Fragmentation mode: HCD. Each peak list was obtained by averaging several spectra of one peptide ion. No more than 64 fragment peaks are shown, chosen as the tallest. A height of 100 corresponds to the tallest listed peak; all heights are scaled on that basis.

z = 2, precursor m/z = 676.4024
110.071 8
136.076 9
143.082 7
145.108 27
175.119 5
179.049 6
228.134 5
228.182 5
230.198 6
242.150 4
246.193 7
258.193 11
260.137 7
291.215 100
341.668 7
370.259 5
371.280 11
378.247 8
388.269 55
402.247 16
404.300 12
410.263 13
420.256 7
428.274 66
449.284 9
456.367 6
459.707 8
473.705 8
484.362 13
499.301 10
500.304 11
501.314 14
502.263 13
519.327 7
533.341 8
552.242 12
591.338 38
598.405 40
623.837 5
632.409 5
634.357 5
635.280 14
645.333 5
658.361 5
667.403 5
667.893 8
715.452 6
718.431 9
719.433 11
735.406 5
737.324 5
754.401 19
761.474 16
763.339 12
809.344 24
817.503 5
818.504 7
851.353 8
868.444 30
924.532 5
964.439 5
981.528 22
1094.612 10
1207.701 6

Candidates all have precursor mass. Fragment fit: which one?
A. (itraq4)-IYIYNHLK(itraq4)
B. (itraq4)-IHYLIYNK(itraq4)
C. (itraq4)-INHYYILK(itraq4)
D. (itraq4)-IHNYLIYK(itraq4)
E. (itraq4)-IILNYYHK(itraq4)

Option E. Matched fragment ions of the b and y series: 4 for A, 3 for B, 4 for C, 3 for D and 13 for E.

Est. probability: 99%
Peaks accounted for:
| m/z | ion |
|---|---|
| 110.071 | immonium H |
| 136.076 | immonium Y |
| 145.108 | intact tag |
| 228.134 | int. LN |
| 230.198 | a(1)+ |
| 258.193 | b(1)+ |
| 291.215 | y(1)+ |
| 371.280 | b(2)+ |
| 410.263 | y(2)-H2O+ |
| 428.274 | y(2)+ |
| 456.367 | a(3)+ |
| 484.362 | b(3)+ |
| 591.338 | y(3)+ |
| 598.405 | b(4)+ |
| 667.403 | parent-H2O++ |
| 667.893 | parent-NH3++ |
| 754.401 | y(4)+ |
| 761.474 | b(5)+ |
| 868.444 | y(5)+ |
| 924.532 | b(6)+ |
| 981.528 | y(6)+ |
| 1094.612 | y(7)+ |